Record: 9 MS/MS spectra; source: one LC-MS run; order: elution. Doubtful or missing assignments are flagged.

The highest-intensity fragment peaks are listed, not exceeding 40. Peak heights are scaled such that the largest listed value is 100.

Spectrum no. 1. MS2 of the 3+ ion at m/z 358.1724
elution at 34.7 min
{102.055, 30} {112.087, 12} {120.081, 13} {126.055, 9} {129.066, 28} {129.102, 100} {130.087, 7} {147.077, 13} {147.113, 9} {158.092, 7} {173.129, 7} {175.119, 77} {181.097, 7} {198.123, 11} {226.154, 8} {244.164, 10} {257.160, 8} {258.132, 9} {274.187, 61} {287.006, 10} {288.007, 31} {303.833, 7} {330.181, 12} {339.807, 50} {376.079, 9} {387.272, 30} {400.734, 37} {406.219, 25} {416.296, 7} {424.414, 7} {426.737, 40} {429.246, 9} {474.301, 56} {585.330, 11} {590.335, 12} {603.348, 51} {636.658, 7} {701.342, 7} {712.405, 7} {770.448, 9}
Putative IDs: {"SSS[Phospho]KESLVR": "80%", "SS[Phospho]SKESLVR": "10%", "S[Phospho]SSKESLVR": "5%"}
The fragments leave the site open.
Protein match: Golgin subfamily A member 4 (GOLGA4, Q13439)
Ions assigned (best match): y1+ = 175.12, y2+ = 274.19, y3+ = 387.27, y4+ = 474.30, y5+ = 603.35, y1-NH3+ = 158.09, y2-NH3+ = 257.16, y5-H2O+ = 585.33, y7-H3PO4++ = 400.73, b7-H3PO4+ = 701.34, a2+ = 147.08, Imm-E = 102.06, Imm-R-NH3 = 112.09

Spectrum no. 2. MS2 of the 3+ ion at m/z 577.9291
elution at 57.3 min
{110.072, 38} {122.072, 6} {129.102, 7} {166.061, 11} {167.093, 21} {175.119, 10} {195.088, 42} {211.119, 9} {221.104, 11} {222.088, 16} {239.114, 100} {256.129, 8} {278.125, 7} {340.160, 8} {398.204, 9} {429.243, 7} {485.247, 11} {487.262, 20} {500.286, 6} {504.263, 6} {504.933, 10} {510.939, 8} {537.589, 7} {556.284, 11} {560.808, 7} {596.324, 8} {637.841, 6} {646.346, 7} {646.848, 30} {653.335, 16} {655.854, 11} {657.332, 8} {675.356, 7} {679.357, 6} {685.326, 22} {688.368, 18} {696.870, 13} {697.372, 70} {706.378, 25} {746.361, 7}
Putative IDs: {"RVNDAEPGS[Phospho]PEAPQGK": "90%"}
Mods: phosphorylation on S9
Error: +1.7 ppm
Protein match: ATP-dependent RNA helicase DDX51 (DDX51, Q8N8A6)
Ions assigned: y4+ = 429.24, y5+ = 500.29, b4+ = 485.25, b5+ = 556.28, b6+ = 685.33, y1-H2O+ = 129.10, y8-H3PO4++ = 398.20, a6+ = 657.33

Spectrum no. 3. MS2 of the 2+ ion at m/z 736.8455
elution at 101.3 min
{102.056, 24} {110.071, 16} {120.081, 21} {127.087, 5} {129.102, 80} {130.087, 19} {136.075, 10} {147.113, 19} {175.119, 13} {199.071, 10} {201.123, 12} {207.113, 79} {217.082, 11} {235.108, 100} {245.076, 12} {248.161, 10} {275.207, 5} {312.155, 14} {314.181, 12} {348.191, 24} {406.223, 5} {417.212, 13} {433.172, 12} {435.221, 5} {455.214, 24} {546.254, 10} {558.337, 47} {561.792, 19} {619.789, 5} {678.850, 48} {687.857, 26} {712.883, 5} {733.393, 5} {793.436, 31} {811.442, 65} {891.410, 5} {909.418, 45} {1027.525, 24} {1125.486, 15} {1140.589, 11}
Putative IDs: {"SFLSEPSS[Phospho]PGRTK": "98%"}
Mods: phosphorylation on S8
Error: +3.8 ppm
Protein match: Protein virilizer homolog (VIRMA, Q69YN4)
Ions assigned: y1+ = 147.11, y2+ = 248.16, y5+ = 558.34, y8+ = 909.42, y8++ = 455.21, y10+ = 1125.49, y11++ = 619.79, b2+ = 235.11, b3+ = 348.19, b4+ = 435.22, y1-H2O+ = 129.10, y1-NH3+ = 130.09, y6-H3PO4++ = 314.18, y8-H3PO4+ = 811.44, y8-H2O+ = 891.41, y8-H3PO4++ = 406.22, y10-H3PO4+ = 1027.53, y11-H3PO4+ = 1140.59, b4-H2O+ = 417.21, b5-H2O+ = 546.25, a2+ = 207.11, prec-H3PO4++ = 687.86, internal SE-H2O = 199.07, internal LS = 201.12, internal SE = 217.08, Imm-E = 102.06, Imm-F = 120.08

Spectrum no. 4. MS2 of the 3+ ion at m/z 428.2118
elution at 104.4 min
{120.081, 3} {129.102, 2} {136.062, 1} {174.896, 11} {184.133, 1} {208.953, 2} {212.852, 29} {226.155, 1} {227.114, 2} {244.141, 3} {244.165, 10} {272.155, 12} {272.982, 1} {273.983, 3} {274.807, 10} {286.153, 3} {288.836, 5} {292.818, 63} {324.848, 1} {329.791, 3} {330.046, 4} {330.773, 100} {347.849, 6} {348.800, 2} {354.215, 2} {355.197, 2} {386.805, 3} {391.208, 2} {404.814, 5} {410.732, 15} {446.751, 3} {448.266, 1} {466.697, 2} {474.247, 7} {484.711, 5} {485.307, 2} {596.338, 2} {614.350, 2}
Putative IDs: {"SRFT[Phospho]PELQPK": "90%"}
Mods: phosphorylation on T4
Error: +1.3 ppm
Protein match: Mediator of DNA damage checkpoint protein 1 (MDC1, Q14676)
Ions assigned: y2+ = 244.17, y4+ = 485.31, y5+ = 614.35, b2+ = 244.14, b3+ = 391.21, y1-H2O+ = 129.10, y2-H2O+ = 226.16, y3-H2O+ = 354.22, y3-NH3+ = 355.20, y5-H2O+ = 596.34, b2-NH3+ = 227.11, b4-H3PO4+ = 474.25, b5-H3PO4++ = 286.15, Imm-F = 120.08

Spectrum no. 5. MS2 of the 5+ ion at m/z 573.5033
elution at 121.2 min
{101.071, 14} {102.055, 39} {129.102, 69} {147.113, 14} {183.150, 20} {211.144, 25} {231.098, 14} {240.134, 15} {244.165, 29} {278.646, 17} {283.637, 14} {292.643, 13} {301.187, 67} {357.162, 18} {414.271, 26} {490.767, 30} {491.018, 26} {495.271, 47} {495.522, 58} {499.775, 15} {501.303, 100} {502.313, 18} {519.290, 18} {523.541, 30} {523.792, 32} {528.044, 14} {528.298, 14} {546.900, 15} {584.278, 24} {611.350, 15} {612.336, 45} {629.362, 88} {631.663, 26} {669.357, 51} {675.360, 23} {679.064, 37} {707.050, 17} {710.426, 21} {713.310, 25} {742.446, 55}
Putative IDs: {"TRTSSS[Phospho]ETEEKKPEKPLILQSLGPK": "20%", "TRTSS[Phospho]SETEEKKPEKPLILQSLGPK": "20%", "TRTS[Phospho]SSETEEKKPEKPLILQSLGPK": "15%", "T[Phospho]RTSSSETEEKKPEKPLILQSLGPK": "15%"}
The fragments leave the site open.
Ions assigned (best match): y1+ = 147.11, y2+ = 244.17, y3+ = 301.19, y4+ = 414.27, y5+ = 501.30, y6+ = 629.36, y7+ = 742.45, y13++ = 710.43, y18+++ = 679.06, y1-H2O+ = 129.10, y6-H2O+ = 611.35, y6-NH3+ = 612.34, internal PL-CO = 183.15, internal PL = 211.14, internal ET = 231.10, Imm-Q = 101.07, Imm-E = 102.06

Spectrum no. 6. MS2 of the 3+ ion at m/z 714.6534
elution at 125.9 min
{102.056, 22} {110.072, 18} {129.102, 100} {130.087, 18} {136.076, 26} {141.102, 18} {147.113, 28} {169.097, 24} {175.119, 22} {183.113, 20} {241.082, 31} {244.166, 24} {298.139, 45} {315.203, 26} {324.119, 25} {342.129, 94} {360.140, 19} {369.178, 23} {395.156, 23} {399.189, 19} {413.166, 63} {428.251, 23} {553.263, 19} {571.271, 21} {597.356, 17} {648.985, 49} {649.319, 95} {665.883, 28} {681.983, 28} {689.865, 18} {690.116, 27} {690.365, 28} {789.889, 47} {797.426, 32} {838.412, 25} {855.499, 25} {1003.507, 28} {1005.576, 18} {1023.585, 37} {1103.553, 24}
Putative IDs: {"S[Phospho]ET[Phospho]APAETATPAPVEKSPAK": "60%", "S[Phospho]ETAPAETAT[Phospho]PAPVEKSPAK": "20%", "SET[Phospho]APAETAT[Phospho]PAPVEKSPAK": "5%"}
The fragments leave the site open.
Ions assigned (best match): y1+ = 147.11, y3+ = 315.20, y8+ = 855.50, y8++ = 428.25, y10+ = 1023.59, y16++ = 797.43, y1-H2O+ = 129.10, y1-NH3+ = 130.09, y10-H2O+ = 1005.58, Imm-E = 102.06

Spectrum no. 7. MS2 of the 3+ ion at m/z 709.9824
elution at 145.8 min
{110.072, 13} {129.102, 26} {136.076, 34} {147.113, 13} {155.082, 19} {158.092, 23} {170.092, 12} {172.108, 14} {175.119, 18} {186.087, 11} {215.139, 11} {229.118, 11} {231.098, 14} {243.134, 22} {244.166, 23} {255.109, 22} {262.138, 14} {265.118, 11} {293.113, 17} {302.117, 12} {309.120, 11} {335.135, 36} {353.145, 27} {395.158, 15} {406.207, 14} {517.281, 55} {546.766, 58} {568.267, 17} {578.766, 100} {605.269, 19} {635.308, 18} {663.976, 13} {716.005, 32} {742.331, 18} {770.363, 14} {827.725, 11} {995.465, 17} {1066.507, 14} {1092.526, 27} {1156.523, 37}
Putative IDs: {"QAST[Phospho]VEYLPGM[Oxidation]LHSNC[Carbamidomethyl]PK": "40%", "QAS[Phospho]TVEYLPGM[Oxidation]LHSNC[Carbamidomethyl]PK": "40%", "QASTVEY[Phospho]LPGM[Oxidation]LHSNC[Carbamidomethyl]PK": "10%"}
The fragments leave the site open.
Protein match: Nonsense-mediated mRNA decay factor SMG8 (SMG8, Q8ND04)
Ions assigned (best match): y1+ = 147.11, y2+ = 244.17, y5+ = 605.27, y6+ = 742.33, y10+ = 1156.52, y10++ = 578.77, y11++ = 635.31, y1-H2O+ = 129.10, y10-CH4SO+ = 1092.53, y10-CH4SO++ = 546.77, a2+ = 172.11, internal PGM[Oxidation] = 302.12, Imm-H = 110.07, Imm-Y = 136.08

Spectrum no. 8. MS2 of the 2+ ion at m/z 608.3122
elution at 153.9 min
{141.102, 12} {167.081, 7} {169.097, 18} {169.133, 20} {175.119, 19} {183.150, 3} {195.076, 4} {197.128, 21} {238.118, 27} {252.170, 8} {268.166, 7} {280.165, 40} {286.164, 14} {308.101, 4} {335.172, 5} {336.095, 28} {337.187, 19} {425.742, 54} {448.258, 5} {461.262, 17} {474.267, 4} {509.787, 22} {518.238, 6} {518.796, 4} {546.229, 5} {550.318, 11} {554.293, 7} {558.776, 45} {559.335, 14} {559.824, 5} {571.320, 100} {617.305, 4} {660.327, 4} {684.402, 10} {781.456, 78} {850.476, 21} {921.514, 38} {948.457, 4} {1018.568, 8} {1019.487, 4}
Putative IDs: {"VPAS[Phospho]PLPGLER": "99%"}
Mods: phosphorylation on S4
Error: +3.1 ppm
Protein match: Serine/threonine-protein kinase MARK2 (MARK2, Q7KZI7)
Ions assigned: y1+ = 175.12, y4+ = 474.27, y5+ = 571.32, y5++ = 286.16, y6+ = 684.40, y7+ = 781.46, y8+ = 948.46, y9+ = 1019.49, y10++ = 558.78, b2+ = 197.13, b3+ = 268.17, y5-NH3+ = 554.29, y8-H3PO4+ = 850.48, y8-H3PO4++ = 425.74, y9-H3PO4+ = 921.51, y9-H3PO4++ = 461.26, y10-H3PO4+ = 1018.57, y10-H3PO4++ = 509.79, b4-H3PO4+ = 337.19, a2+ = 169.13, internal PA-CO = 141.10, internal PA = 169.10, internal PAS[Phospho] = 336.10, internal PAS[Phospho]PL = 546.23

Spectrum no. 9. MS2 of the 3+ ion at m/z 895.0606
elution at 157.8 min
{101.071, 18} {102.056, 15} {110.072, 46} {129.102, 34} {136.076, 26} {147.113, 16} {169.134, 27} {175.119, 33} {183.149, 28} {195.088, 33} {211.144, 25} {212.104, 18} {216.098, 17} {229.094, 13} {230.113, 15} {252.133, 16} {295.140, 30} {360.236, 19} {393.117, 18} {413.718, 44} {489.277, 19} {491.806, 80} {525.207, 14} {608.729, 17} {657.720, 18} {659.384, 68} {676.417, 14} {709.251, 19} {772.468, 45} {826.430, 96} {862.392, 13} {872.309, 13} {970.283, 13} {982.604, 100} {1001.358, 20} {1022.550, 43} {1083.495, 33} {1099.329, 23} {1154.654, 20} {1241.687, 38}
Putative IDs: {"HGSGADS[Phospho]DYENTQSGDPLLGLEGKR": "90%", "HGS[Phospho]GADSDYENTQSGDPLLGLEGKR": "5%"}
The fragments leave the site open.
Mods: phosphorylation on S7
Error: +1.5 ppm
Protein match: ARF GTPase-activating protein GIT1 (GIT1, Q9Y2X7)
Ions assigned (best match): y1+ = 175.12, y3+ = 360.24, y4+ = 489.28, y6+ = 659.38, y7+ = 772.47, y9+ = 982.60, y9++ = 491.81, y11+ = 1154.65, y12+ = 1241.69, b2+ = 195.09, b6+ = 525.21, b10+ = 1099.33, b12++ = 657.72, b8-H3PO4+ = 709.25, b9-H3PO4+ = 872.31, b10-H3PO4+ = 1001.36, b12-H3PO4++ = 608.73, prec-H3PO4+++ = 862.39, internal PL-CO = 183.15, internal PL = 211.14, internal TQ-H2O = 212.10, internal NT = 216.10, internal TQ = 230.11, Imm-Q = 101.07, Imm-E = 102.06, Imm-H = 110.07, Imm-Y = 136.08

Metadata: Sample species: Homo sapiens. The sample: health: multiple myeloma; strain: MM.1S; extract: phosphopeptide enrichment (Fe3+-IMAC). The digest was prepared with trypsin. How were the spectra acquired? On Q Exactive Plus, using HCD.